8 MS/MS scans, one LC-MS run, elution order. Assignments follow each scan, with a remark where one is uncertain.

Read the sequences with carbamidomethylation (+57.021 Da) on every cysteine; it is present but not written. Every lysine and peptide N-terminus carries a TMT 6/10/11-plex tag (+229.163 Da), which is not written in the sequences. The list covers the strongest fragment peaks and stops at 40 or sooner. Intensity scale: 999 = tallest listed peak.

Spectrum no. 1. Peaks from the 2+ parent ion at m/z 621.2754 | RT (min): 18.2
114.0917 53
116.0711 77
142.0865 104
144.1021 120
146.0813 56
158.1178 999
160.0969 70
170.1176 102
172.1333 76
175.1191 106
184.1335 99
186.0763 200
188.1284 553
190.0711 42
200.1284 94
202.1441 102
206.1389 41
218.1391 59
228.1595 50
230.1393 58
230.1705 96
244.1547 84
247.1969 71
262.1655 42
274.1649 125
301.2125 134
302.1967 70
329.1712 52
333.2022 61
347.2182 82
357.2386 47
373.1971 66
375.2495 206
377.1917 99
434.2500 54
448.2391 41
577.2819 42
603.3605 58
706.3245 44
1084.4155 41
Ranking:
1) W[+31.9898]EECSNR [possible, 40%]
2) none of these [possible, 60%]
Observed mass: 1240.536 Da
Interpreted peaks: 175.1191: y1; 230.1705: cleaved tag; 448.2391: b1; 577.2819: b2; 706.3245: b3

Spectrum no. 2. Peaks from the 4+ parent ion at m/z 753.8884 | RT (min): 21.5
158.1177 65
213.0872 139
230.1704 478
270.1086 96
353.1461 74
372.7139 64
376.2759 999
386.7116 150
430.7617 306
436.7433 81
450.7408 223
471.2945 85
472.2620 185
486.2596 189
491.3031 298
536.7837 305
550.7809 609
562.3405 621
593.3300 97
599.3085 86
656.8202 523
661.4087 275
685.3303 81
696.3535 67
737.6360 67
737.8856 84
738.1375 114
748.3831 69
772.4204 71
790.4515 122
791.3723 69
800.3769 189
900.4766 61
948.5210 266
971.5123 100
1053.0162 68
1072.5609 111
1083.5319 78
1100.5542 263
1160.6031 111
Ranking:
1) KAM[+15.9949]AEEDNGSIGEETDSSPGRK as its M+1 isotope [possible, 50%]
2) WINQDNCQVICATIAFGMGIDK [unlikely, 15%]
3) none of these [unlikely, 35%]
More than one sequence is compatible with the scan.
Observed mass: 3011.524 Da (M+1 peak)
Interpreted peaks for the first candidate: 230.1704: cleaved tag; 376.2759: y1; 430.7617: y6²⁺; 696.3535: y11²⁺; 737.6360: parent-CH4SO⁴⁺; 737.8856: parent-CH4SO⁴⁺ 13C; 738.1375: parent-CH4SO⁴⁺ 13C2

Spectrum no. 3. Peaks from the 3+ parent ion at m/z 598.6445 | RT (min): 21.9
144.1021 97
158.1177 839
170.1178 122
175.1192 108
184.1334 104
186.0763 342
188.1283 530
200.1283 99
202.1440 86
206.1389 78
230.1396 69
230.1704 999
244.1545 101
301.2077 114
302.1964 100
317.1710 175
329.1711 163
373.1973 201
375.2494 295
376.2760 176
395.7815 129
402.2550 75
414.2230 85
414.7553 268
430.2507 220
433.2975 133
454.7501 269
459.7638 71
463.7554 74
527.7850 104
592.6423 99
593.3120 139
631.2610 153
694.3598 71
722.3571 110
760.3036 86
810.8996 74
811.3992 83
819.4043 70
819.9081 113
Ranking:
1) AEYEEDKGK and a calcium ion in place of two protons (+37.947 Da), position not fixed by the fragments [probable, 90%]
Protein's organism: Mus musculus
Observed mass: 1792.912 Da
Interpreted peaks: 230.1704: cleaved tag; 301.2077: b1; 376.2760: y1; 395.7815: y3²⁺; 402.2550: a2; 430.2507: b2; 433.2975: y2; 463.7554: y4-NH3²⁺; 527.7850: y5-H2O²⁺; 592.6423: parent-H2O³⁺; 593.3120: b3; 694.3598: a4; 722.3571: b4

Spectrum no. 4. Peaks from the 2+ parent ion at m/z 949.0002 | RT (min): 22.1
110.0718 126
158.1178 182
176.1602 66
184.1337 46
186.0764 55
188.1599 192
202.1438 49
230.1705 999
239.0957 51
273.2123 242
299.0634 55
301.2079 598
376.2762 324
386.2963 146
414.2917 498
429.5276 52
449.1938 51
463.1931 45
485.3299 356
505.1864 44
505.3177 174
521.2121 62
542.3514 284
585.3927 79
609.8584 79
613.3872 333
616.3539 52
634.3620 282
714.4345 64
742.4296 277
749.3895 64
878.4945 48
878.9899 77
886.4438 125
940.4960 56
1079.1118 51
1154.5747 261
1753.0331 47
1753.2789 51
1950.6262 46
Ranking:
1) ALAGAEPGNHDEEK as its M+1 isotope [confident, 99%]
Formula: C75[13C]8H132N20[15N]2O28
Share of listed intensity explained: 81%
Bond coverage: 11 of 13
Protein's organism: Mus musculus
Observed mass: 1895.986 Da (M+1 peak)
Interpreted peaks: 110.0718: immonium H; 230.1705: cleaved tag; 273.2123: a1; 301.2079: b1; 376.2762: y1; 386.2963: a2; 414.2917: b2; 485.3299: b3; 505.3177: y2; 521.2121: int. PGNHD; 542.3514: b4; 585.3927: a5; 613.3872: b5; 616.3539: y3-H2O; 634.3620: y3; 714.4345: a6; 742.4296: b6; 749.3895: y4; 878.4945: b8-H2O; 886.4438: y5; 1154.5747: y8

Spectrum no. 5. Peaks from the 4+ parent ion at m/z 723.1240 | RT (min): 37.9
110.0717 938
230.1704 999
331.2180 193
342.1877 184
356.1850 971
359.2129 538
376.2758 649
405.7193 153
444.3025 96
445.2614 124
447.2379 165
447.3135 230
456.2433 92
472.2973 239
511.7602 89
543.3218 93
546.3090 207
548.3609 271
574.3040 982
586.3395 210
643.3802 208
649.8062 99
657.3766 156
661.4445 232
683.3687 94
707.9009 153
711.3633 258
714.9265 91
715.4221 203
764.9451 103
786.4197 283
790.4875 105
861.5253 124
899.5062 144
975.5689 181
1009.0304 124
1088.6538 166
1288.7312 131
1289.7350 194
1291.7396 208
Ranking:
1) ASGEHVTEEEIESLM[+15.9949]KD[-18.0106]GDK [unlikely, 15%]
2) ASGEHVTEEEIESLM[+15.9949]KDGD[-18.0106]K [unlikely, 15%]
3) ASGEHVTEEEIES[-18.0106]LM[+15.9949]KDGDK [unlikely, 5%]
4) none of these [likely, 65%]
These differ only in where the modification sits.
Observed mass: 2888.467 Da
Interpreted peaks for the first candidate: 110.0717: immonium H; 230.1704: cleaved tag; 356.1850: b5²⁺; 376.2758: y1; 405.7193: b6²⁺; 445.2614: b3; 447.2379: b7-H2O²⁺; 456.2433: b7²⁺; 511.7602: b8-H2O²⁺; 546.3090: a4; 574.3040: b4; 649.8062: b10²⁺; 683.3687: a5; 711.3633: b5

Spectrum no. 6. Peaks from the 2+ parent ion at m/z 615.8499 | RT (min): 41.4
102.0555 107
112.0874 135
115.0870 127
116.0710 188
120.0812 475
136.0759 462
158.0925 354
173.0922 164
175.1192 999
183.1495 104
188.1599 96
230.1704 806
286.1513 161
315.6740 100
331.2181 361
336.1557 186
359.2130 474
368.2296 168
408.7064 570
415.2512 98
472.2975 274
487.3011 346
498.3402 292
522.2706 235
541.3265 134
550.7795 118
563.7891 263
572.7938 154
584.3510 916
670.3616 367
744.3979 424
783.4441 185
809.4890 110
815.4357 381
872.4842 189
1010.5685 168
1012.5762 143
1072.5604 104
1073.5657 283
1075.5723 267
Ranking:
1) ELE[+14.0157]EALGAR [possible, 45%]
2) ELEE[+14.0157]ALGAR [possible, 40%]
These differ only in where the modification sits.
Protein's organism: Mus musculus
Observed mass: 1229.685 Da
Interpreted peaks for the first candidate: 102.0555: immonium E; 112.0874: immonium R-NH3; 158.0925: y1-NH3; 175.1192: y1; 230.1704: cleaved tag; 286.1513: y3-NH3; 331.2181: a1; 359.2130: b1; 472.2975: b2; 487.3011: y5; 744.3979: b4; 815.4357: b5; 872.4842: y8

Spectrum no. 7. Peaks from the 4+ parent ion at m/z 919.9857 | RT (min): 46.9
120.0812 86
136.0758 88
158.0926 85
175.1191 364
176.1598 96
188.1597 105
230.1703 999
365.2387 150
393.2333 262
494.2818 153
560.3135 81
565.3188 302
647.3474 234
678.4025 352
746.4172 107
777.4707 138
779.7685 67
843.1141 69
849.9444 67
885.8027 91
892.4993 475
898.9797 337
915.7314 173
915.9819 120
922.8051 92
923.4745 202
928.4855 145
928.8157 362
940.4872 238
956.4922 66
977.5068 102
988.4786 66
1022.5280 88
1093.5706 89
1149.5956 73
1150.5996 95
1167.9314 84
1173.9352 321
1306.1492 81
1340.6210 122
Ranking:
1) YTALVDQEEKEDVKSCAEFVSGSQLR as its M+1 isotope [confident, 99%]
Formula: C151[13C]12H262N37[15N]3O53S
Share of listed intensity explained: 80%
Bond coverage: 17 of 25
Protein's organism: Mus musculus
Observed mass: 3675.914 Da (M+1 peak)
Interpreted peaks: 120.0812: immonium F; 136.0758: immonium Y; 158.0926: y1-NH3; 175.1191: y1; 230.1703: cleaved tag; 365.2387: a1; 393.2333: b1; 494.2818: b2; 560.3135: y5; 565.3188: b3; 647.3474: y6; 678.4025: b4; 746.4172: y7; 777.4707: b5; 843.1141: y18³⁺; 892.4993: b6; 898.9797: y14²⁺; 928.4855: b18³⁺; 928.8157: y20³⁺; 940.4872: b12²⁺; 956.4922: y15²⁺; 977.5068: b19³⁺; 1022.5280: y9; 1093.5706: y10; 1149.5956: b8; 1150.5996: b8 13C; 1167.9314: b25³⁺; 1340.6210: y12

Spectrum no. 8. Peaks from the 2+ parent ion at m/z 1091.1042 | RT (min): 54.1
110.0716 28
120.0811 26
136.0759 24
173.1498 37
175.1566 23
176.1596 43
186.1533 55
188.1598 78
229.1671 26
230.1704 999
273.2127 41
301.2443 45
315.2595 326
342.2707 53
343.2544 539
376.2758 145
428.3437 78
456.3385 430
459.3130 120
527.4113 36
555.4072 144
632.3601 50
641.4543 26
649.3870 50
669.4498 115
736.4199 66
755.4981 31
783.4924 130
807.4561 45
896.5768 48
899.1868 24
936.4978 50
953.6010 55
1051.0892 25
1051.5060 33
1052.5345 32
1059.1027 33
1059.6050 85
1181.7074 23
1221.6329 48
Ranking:
1) IIVNNLGIDEASW[+3.9949]M[+15.9949]K [probable, 85%]
2) none of these [unlikely, 15%]
Formula: C91[13C]8H163N21[15N]2O29S
Share of listed intensity explained: 83%
Bond coverage: 9 of 14
Protein's organism: Mus musculus
Observed mass: 2180.194 Da
Interpreted peaks: 230.1704: cleaved tag; 315.2595: a1; 343.2544: b1; 376.2758: y1; 428.3437: a2; 456.3385: b2; 459.3130: y2-CH4SO; 527.4113: a3; 555.4072: b3; 641.4543: a4; 649.3870: y3-CH4SO; 669.4498: b4; 736.4199: y4-CH4SO; 755.4981: a5; 783.4924: b5; 807.4561: y5-CH4SO; 896.5768: b6; 936.4978: y6-CH4SO; 953.6010: b7; 1059.1027: parent-CH4SO²⁺; 1181.7074: b9; 1221.6329: y9-CH4SO

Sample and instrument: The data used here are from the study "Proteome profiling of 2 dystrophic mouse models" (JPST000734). The biological source of the sample is Mus musculus. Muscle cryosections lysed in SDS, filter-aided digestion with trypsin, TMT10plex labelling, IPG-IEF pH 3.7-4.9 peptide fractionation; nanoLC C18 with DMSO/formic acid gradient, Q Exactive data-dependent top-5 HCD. Protein cleavage by trypsin. The instrument in this experiment was Q Exactive; ions were fragmented by HCD.